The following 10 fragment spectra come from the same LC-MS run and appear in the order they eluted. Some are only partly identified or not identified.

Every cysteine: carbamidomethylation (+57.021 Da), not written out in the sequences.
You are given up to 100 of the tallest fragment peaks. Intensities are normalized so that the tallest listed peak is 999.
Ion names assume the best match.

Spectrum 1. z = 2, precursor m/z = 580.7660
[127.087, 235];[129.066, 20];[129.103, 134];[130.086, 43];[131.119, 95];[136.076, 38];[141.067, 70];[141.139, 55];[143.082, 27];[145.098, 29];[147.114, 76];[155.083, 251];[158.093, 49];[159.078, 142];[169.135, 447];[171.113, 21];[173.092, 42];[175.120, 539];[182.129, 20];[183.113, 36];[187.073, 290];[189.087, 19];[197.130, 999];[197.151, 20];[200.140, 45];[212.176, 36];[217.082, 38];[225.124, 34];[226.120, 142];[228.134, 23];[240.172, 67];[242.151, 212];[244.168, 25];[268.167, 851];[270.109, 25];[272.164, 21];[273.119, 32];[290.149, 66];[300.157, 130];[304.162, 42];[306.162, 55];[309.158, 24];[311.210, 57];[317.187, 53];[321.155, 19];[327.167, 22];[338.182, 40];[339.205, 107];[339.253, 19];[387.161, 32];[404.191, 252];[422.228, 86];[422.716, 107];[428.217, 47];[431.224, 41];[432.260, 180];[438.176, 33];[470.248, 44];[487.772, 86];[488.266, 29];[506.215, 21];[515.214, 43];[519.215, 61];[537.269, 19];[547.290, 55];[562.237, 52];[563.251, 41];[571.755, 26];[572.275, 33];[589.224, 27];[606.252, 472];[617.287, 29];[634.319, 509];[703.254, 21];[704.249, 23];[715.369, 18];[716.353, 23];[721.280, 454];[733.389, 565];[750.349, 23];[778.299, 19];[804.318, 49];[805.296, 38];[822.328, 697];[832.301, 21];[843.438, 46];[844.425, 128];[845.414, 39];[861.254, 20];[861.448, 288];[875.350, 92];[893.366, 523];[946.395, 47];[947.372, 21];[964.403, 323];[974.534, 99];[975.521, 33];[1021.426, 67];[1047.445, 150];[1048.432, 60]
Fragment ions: 175.120 [y1], 290.149 [y2], 404.191 [y3], 519.215 [y4], 606.252 [y5], 721.280 [y6], 822.328 [y7], 893.366 [y8], 964.403 [y9], 1021.426 [y10], 197.130 [b2], 268.167 [b3], 339.205 [b4], 158.093 [y1-NH3], 273.119 [y2-NH3], 387.161 [y3-NH3], 589.224 [y5-NH3], 704.249 [y6-NH3], 804.318 [y7-H2O], 805.296 [y7-NH3], 875.350 [y8-H2O], 946.395 [y9-H2O], 947.372 [y9-NH3], 537.269 [b6-H2O], 169.135 [a2], 240.172 [a3], 311.210 [a4], 571.755 [p-H2O^2+], 129.066 [GA internal], 143.082 [AA internal], 145.098 [AT-CO internal], 155.083 [AT-H2O internal], 173.092 [AT internal], 189.087 [TD-CO internal], 217.082 [TD internal]
What it could be: {"[Delta:H(2)C(2)]-LGAATDSDNDR": 0.85}

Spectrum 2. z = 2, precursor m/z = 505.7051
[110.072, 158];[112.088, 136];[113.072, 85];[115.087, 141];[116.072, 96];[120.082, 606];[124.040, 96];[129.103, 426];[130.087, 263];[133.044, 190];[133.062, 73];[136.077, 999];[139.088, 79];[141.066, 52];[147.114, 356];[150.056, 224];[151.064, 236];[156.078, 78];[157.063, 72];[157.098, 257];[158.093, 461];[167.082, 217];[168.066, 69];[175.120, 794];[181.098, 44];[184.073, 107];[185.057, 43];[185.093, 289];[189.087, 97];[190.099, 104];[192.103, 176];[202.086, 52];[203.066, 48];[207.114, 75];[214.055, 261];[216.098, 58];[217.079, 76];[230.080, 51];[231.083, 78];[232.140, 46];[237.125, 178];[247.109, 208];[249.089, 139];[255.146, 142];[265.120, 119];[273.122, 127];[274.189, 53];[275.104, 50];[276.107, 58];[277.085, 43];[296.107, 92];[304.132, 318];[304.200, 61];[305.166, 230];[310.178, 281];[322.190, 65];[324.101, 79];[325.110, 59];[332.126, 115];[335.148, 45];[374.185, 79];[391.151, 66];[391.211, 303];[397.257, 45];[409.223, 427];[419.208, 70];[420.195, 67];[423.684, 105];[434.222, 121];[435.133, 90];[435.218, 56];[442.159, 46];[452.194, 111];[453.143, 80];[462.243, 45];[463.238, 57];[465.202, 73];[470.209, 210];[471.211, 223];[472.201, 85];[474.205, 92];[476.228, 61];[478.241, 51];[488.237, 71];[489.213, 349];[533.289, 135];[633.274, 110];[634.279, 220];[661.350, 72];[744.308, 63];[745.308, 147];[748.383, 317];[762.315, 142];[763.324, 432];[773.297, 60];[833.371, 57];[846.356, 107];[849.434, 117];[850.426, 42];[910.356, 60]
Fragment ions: 147.114 [y1], 310.178 [y2], 470.209 [y3], 633.274 [y4], 762.315 [y5], 249.089 [b2], 129.103 [y1-H2O], 130.087 [y1-NH3], 744.308 [y5-H2O], 185.093 [b2-CH4SO], 231.083 [b2-H2O], 133.044 [imm. C(cam)], 136.077 [imm. Y]
What it could be: {"TM[Oxidation]EYCYK": 0.85}

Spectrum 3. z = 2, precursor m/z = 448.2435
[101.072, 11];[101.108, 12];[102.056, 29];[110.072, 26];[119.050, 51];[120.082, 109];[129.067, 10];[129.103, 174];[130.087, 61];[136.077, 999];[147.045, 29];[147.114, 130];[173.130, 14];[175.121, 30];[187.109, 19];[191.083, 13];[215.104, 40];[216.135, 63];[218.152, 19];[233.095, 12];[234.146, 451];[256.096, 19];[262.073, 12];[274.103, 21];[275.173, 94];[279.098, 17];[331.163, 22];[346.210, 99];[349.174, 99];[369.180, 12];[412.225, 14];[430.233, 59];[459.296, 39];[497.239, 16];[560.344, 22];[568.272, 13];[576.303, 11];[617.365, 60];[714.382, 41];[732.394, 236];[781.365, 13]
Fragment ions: 147.114 [y1], 218.152 [y2], 275.173 [y3], 346.210 [y4], 459.296 [y5], 560.344 [y6], 617.365 [y7], 732.394 [y8], 279.098 [b2], 129.103 [y1-H2O], 130.087 [y1-NH3], 714.382 [y8-H2O], 262.073 [b2-NH3], 101.072 [AG-CO internal], 129.067 [AG internal], 101.108 [imm. K], 136.077 [imm. Y]
What it could be: {"YN[Deamidated]GTLAGAK": 0.85}

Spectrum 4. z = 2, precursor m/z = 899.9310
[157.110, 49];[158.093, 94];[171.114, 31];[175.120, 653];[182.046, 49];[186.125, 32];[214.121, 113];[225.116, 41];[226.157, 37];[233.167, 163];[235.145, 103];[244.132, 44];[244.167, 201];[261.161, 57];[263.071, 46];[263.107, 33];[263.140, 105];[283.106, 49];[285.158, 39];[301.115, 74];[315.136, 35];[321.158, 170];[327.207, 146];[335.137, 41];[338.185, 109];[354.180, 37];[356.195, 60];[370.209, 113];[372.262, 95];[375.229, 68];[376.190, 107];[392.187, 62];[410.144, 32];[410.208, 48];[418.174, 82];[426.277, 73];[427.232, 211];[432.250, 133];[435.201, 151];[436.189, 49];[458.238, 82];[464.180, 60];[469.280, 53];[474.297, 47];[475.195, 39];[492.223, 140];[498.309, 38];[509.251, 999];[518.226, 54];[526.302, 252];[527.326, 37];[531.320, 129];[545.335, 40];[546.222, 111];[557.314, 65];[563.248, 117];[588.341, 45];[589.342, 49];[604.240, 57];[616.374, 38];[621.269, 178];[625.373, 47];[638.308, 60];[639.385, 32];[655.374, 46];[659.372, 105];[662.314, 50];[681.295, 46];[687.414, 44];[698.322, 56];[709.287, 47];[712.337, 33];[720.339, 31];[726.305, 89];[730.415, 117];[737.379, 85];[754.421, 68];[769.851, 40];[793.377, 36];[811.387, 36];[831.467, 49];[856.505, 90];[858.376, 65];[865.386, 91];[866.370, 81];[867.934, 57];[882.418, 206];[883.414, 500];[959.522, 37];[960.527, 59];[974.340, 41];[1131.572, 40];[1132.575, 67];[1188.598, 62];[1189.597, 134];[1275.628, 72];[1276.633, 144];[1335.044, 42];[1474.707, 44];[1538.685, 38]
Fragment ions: 244.167 [y2], 372.262 [y3], 588.341 [y5], 659.372 [y6], 730.415 [y7], 831.467 [y8], 959.522 [y9], 1131.572 [y11], 1188.598 [y12], 1275.628 [y13], 261.161 [b2], 376.190 [b3], 226.157 [y2-H2O], 469.280 [y4-H2O], 233.167 [a2], 589.342 [y5 isotope], 960.527 [y9 isotope], 1132.575 [y11 isotope], 1189.597 [y12 isotope], 1276.633 [y13 isotope]
What it could be: {"IFDM[Oxidation]SGGDQTAATDKPK as its M+1 isotope": 0.90}

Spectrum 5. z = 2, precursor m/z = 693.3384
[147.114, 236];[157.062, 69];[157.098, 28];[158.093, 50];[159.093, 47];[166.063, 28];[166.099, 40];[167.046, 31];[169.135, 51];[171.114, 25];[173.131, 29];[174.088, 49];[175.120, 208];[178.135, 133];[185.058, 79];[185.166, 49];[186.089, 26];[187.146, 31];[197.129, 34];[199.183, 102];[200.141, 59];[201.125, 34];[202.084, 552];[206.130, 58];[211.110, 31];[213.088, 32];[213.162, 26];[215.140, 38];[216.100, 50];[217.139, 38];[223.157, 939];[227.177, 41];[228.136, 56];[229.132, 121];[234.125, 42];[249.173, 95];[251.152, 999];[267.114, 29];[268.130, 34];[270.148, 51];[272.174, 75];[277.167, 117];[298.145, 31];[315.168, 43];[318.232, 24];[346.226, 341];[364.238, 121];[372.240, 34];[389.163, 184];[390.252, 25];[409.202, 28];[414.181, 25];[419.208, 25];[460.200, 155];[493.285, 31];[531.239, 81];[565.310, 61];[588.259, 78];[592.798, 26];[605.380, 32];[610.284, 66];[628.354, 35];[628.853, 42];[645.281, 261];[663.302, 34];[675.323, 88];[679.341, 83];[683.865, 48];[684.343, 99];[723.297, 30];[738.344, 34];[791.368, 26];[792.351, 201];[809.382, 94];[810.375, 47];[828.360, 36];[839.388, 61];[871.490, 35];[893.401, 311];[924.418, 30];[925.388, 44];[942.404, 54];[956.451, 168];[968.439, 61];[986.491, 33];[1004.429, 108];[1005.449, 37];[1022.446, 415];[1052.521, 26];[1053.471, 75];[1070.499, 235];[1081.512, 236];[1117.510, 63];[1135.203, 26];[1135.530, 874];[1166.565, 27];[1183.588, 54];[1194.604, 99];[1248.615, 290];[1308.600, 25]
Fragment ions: 147.114 [y1], 565.310 [y4], 809.382 [y6], 956.451 [y7], 1070.499 [y8], 1183.588 [y9], 202.084 [b2], 315.168 [b3], 791.368 [y6-H2O], 792.351 [y6-NH3], 1053.471 [y8-NH3], 1166.565 [y9-NH3], 185.058 [b2-NH3], 298.145 [b3-NH3], 174.088 [a2]
What it could be: {"SNINFEDRFDK as its M+1 isotope": 0.90}

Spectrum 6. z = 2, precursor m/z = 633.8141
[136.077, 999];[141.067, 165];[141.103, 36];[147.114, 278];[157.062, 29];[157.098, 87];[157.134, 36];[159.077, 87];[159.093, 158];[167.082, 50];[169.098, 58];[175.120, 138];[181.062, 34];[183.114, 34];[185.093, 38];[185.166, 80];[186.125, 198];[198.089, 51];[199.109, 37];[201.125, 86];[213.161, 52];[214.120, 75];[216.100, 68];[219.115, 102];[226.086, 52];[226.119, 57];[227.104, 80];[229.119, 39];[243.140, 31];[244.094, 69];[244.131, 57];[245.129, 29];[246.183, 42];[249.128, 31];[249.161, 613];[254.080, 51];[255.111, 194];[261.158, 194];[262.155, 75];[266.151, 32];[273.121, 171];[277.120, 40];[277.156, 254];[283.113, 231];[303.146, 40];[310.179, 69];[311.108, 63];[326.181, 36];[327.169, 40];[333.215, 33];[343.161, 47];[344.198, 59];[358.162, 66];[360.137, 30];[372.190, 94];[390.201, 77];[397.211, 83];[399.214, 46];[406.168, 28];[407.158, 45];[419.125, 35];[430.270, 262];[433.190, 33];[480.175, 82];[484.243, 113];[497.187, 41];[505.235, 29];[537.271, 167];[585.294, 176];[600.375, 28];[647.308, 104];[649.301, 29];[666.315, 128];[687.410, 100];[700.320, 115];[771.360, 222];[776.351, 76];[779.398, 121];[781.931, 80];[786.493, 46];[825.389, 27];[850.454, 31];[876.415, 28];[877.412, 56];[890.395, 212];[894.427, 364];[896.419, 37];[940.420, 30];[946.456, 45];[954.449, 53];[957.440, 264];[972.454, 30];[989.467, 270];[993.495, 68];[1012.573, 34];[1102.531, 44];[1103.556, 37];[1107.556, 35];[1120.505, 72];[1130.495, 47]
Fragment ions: 147.114 [y1], 310.179 [y2], 397.211 [y3], 484.243 [y4], 647.308 [y5], 776.351 [y6], 890.395 [y7], 989.467 [y8], 277.156 [b2], 249.161 [a2], 343.161 [VNE internal], 407.158 [NEY internal], 136.077 [imm. Y]
What it could be: {"YLVNEYSSYK as its M+1 isotope": 0.99}

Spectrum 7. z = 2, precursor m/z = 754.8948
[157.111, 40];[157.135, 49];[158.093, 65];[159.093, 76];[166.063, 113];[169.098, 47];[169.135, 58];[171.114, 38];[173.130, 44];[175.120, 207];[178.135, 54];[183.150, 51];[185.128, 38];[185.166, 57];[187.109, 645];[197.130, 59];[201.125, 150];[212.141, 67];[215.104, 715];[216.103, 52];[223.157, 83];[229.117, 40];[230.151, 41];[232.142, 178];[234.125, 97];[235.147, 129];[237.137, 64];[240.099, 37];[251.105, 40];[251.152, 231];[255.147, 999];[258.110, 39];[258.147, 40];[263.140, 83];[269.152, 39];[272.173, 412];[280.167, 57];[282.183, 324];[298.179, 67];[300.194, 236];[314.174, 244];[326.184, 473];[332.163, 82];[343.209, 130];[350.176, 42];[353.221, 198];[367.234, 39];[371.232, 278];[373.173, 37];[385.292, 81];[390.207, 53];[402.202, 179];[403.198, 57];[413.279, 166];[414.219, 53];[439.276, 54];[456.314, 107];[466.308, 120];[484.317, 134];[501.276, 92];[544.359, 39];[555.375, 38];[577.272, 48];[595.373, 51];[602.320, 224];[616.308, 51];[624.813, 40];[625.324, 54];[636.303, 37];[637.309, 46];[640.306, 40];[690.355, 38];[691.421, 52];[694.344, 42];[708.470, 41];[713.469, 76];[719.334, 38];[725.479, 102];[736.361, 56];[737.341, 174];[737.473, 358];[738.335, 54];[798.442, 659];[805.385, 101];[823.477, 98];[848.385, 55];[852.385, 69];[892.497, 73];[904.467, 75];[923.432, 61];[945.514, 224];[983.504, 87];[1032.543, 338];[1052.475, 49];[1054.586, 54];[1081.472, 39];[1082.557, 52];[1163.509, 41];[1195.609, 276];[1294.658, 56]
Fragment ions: nothing assigned
What it could be: none found

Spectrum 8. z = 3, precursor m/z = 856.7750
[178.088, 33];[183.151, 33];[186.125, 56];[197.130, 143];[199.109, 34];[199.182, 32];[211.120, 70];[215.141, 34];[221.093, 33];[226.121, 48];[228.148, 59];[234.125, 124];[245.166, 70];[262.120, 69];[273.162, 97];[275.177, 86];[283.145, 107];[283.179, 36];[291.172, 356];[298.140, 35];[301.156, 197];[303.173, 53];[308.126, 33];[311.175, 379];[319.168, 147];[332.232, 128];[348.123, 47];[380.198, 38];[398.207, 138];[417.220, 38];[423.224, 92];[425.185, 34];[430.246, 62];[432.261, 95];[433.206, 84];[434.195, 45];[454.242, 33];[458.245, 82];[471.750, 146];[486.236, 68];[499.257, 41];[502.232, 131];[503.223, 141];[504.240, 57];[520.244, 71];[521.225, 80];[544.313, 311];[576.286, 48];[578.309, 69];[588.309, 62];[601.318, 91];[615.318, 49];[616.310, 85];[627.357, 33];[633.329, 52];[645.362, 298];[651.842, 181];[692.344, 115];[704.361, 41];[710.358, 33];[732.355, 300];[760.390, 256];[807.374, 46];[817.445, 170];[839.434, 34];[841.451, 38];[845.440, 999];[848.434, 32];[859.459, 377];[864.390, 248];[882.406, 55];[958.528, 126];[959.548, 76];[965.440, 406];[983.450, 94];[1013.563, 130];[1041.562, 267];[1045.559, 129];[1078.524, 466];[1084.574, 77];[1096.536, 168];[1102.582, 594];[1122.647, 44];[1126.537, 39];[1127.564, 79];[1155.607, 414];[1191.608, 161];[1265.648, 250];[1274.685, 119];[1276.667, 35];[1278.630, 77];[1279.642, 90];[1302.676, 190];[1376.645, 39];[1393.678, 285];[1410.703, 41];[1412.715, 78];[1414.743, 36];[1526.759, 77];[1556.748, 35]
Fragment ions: 332.232 [y3], 544.313 [y5], 645.362 [y6], 760.390 [y7], 859.459 [y8], 958.528 [y9], 1045.559 [y10], 1102.582 [y11], 1265.648 [y12], 633.329 [y12^2+], 1412.715 [y13], 1526.759 [y14], 228.148 [b2], 454.242 [b4], 601.318 [b5], 732.355 [b6], 845.440 [b7], 423.224 [b7^2+], 471.750 [b8^2+], 1041.562 [b9], 1155.607 [b10], 578.309 [b10^2+], 1302.676 [b11], 651.842 [b11^2+], 627.357 [y6-H2O], 841.451 [y8-H2O], 1084.574 [y11-H2O], 211.120 [b2-NH3], 704.361 [a6], 817.445 [a7], 1013.563 [a9], 1274.685 [a11], 186.125 [GK internal], 197.130 [PV internal], 199.109 [TP internal], 221.093 [YG internal], 234.125 [NF-CO internal], 262.120 [NF internal], 308.126 [YGS internal], 311.175 [PVN internal], 398.207 [PDGK internal], 425.185 [NFY internal], 458.245 [PVNF internal]
What it could be: {"ARPEFMLPVNFYGSVVDTPDGKK as its M+1 isotope": 0.99}

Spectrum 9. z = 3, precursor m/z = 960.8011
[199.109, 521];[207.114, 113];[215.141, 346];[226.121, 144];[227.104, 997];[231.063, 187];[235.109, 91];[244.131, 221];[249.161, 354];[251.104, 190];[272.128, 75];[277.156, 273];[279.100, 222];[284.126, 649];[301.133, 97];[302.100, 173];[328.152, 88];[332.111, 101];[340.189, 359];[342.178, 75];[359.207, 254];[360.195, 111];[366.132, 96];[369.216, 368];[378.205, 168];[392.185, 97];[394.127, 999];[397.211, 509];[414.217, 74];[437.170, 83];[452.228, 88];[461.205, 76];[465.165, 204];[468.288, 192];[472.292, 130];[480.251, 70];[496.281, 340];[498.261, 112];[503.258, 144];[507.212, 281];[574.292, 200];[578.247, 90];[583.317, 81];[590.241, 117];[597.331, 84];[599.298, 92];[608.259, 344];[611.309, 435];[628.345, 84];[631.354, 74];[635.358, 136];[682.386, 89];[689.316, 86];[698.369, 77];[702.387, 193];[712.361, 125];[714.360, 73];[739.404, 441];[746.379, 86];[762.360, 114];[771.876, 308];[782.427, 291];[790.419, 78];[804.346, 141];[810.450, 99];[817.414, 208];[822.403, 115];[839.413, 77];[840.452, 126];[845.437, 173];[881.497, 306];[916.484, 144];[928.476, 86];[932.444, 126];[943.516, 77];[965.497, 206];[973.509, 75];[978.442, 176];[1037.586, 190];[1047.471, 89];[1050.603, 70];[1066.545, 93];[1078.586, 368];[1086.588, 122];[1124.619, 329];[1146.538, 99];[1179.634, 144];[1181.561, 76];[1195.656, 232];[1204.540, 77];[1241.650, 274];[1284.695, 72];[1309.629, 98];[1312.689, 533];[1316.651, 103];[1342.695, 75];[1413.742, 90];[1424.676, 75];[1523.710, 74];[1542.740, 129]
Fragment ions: 359.207 [y3], 472.292 [y4], 635.358 [y5], 782.427 [y6], 881.497 [y7], 1037.586 [y9], 1124.619 [y10], 1195.656 [y11], 301.133 [b2], 414.217 [b3], 599.298 [b5], 762.360 [b6], 978.442 [b8], 1204.540 [b10], 342.178 [y3-NH3]
What it could be: {"YHLNAYN[Deamidated]TPEFGNYASGVVFYLPSR": 0.85}

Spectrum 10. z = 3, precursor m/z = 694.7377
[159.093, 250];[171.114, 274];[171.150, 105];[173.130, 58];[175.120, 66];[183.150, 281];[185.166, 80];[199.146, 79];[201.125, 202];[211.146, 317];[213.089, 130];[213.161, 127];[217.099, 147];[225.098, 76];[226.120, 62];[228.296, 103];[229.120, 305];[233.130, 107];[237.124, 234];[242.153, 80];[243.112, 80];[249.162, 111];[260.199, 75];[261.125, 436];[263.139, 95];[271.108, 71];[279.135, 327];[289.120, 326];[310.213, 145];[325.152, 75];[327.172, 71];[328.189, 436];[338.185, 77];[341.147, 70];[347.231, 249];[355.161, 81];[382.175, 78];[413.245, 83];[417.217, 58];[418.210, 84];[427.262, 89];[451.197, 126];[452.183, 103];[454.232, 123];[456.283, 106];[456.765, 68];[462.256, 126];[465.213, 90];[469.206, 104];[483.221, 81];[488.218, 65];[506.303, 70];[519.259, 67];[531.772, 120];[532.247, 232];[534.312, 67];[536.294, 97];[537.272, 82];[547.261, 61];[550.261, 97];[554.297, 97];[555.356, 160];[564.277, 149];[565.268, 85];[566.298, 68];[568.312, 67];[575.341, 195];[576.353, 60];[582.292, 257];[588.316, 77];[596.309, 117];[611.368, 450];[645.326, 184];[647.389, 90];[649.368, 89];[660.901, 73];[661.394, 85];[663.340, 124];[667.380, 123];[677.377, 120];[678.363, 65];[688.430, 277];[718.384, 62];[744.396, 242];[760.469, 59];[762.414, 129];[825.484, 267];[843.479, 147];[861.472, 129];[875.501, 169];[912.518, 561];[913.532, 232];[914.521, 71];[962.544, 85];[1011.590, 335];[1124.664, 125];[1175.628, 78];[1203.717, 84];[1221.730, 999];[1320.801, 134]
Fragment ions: 260.199 [y2], 347.231 [y3], 462.256 [y4], 575.341 [y5], 688.430 [y6], 825.484 [y7], 413.245 [y7^2+], 912.518 [y8], 456.765 [y8^2+], 1011.590 [y9], 506.303 [y9^2+], 1124.664 [y10], 1221.730 [y11], 611.368 [y11^2+], 1320.801 [y12], 660.901 [y12^2+], 550.261 [b4], 663.340 [b5], 762.414 [b6], 861.472 [b7], 1203.717 [y11-H2O], 289.120 [b2-H2O], 417.217 [b3-H2O], 532.247 [b4-H2O], 645.326 [b5-H2O], 744.396 [b6-H2O], 843.479 [b7-H2O], 279.135 [a2], 171.150 [VV-CO internal], 173.130 [SL-CO internal], 183.150 [PL-CO internal], 185.166 [IV-CO internal], 199.146 [VV internal], 201.125 [SL internal], 211.146 [PL internal], 213.161 [IV internal], 225.098 [SH internal], 229.120 [DI internal], 310.213 [VPL internal], 328.189 [DIV internal], 338.185 [SHL internal], 456.283 [KDIV internal], 647.389 [PLVSHL internal]
What it could be: {"[Acetyl]-TYKDIVVPLVSHLIDSLK": 0.85}

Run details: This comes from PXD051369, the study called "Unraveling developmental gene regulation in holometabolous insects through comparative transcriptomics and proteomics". The sample derives from Bombyx mori. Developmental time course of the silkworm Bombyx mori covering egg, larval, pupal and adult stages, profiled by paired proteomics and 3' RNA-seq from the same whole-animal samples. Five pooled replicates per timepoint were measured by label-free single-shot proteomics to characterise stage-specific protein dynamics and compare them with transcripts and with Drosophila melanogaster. Protease: trypsin. MS/MS on Orbitrap Exploris 480, fragmentation by HCD.